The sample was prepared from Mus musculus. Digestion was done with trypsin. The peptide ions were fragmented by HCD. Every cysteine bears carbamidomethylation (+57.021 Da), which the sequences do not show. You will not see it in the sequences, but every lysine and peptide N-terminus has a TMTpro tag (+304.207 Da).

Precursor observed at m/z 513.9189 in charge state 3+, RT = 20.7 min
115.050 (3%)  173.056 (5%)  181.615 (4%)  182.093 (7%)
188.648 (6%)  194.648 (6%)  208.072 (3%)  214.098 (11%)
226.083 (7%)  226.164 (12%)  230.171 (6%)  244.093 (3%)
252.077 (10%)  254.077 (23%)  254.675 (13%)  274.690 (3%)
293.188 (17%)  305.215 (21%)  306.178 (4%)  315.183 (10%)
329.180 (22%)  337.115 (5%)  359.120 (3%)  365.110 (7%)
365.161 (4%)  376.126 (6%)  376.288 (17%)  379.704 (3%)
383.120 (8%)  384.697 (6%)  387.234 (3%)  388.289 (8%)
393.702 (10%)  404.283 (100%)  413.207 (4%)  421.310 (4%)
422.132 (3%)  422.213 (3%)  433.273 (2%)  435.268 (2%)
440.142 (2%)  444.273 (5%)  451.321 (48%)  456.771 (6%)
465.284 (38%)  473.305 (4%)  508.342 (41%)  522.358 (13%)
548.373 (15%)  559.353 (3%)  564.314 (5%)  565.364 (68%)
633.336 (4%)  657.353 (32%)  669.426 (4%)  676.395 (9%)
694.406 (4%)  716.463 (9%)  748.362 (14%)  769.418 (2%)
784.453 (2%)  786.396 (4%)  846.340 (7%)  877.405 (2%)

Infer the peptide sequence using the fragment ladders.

From precursor m/z 513.9189 and charge 3+, the neutral mass comes to 1538.735 Da.

y series (read from the C-terminus; start 19.018, water plus a proton):
y1 451.321: +432.303 = K(+304.21)
y2 508.342: +57.021 = G
y3 565.364: +57.022 = G
y4 694.406: +129.042 = E
Going from the last y ion to the whole peptide (MH+): 845.34 = an unread stretch

In the b series, reading runs from the N-terminus and begins at a proton (1.007):
b1 404.283: +403.276 = V with the terminal +304.21
b2 564.314: +160.031 = C(+57.02)
b? 846.340: +282.026 = an unread stretch

From these steps alone: VC<gap 282.026>EGGK.

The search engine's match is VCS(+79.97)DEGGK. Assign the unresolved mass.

- S(+79.97)D: calculated 282.025, observed 282.026
Whole peptide: calculated 1538.730 Da, measured 1538.735.

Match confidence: very high, 99%
Assigned peaks: int GG (115.050), int EGG-H2O (226.083), y1(2+) (226.164), int EGG (244.093), y2(2+) (254.675), tag ion (305.215), int DEGG (359.120), a1 (376.288), b1 (404.283), y1 (451.321), y2 (508.342), b2 (564.314), y3 (565.364), b3-H3PO4 (633.336), y4-H2O (676.395), y4 (694.406), b4-H3PO4 (748.362), b4 (846.340), b5-H3PO4 (877.405)